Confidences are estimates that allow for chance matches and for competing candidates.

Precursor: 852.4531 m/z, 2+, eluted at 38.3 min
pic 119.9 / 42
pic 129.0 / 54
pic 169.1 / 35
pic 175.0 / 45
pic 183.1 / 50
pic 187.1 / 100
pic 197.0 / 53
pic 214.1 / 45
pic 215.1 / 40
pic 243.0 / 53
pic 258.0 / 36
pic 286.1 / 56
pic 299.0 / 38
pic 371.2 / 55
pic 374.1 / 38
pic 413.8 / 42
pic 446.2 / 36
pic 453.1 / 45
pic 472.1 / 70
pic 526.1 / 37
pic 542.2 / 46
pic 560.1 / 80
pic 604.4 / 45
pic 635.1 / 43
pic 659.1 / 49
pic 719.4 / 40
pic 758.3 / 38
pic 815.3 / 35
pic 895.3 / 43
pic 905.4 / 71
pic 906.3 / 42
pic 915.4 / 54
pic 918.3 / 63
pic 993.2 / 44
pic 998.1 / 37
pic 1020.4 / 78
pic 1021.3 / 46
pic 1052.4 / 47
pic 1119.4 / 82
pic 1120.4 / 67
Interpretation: TLEQLVDFVVGQAER (confidence 99%)
Elemental formula: C75H122N20O25
Intensity explained: 45%
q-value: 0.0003
Measured neutral mass: 1702.892 Da
Order not shown by the fragments: T1-Q4, G11-E14
Fragment ions:
pic 119.9 / 42 = immonium F
pic 129.0 / 54 = none
pic 169.1 / 35 = none
pic 175.0 / 45 = y1
pic 183.1 / 50 = none
pic 187.1 / 100 = a2
pic 197.0 / 53 = b2-H2O
pic 214.1 / 45 = none
pic 215.1 / 40 = none
pic 243.0 / 53 = none
pic 258.0 / 36 = none
pic 286.1 / 56 = none
pic 299.0 / 38 = none
pic 371.2 / 55 = none
pic 374.1 / 38 = none
pic 413.8 / 42 = none
pic 446.2 / 36 = none
pic 453.1 / 45 = y8++
pic 472.1 / 70 = b4
pic 526.1 / 37 = none
pic 542.2 / 46 = none
pic 560.1 / 80 = y5
pic 604.4 / 45 = none
pic 635.1 / 43 = none
pic 659.1 / 49 = y6
pic 719.4 / 40 = none
pic 758.3 / 38 = y7
pic 815.3 / 35 = none
pic 895.3 / 43 = none
pic 905.4 / 71 = y8
pic 906.3 / 42 = y8 13C
pic 915.4 / 54 = none
pic 918.3 / 63 = none
pic 993.2 / 44 = none
pic 998.1 / 37 = none
pic 1020.4 / 78 = y9
pic 1021.3 / 46 = y9 13C
pic 1052.4 / 47 = none
pic 1119.4 / 82 = y10
pic 1120.4 / 67 = y10 13C

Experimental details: Species in the dataset: Drosophila melanogaster and Homo sapiens. The study identifies INTS13 germline variants in families with an oral-facial-digital ciliopathy and tests how they affect Integrator complex assembly. These runs are affinity pull-downs from nuclear extracts of S2 cells expressing tagged wild-type INTS13, the two patient-derived INTS13 variants, or INTS15, compared with control pull-downs, to identify co-purifying Integrator subunits. Sample conditions: strain: S2. The digest was prepared with trypsin. Tandem mass spectra were obtained on Orbitrap Fusion. Expect fragment mass errors of up to 0.5 m/z.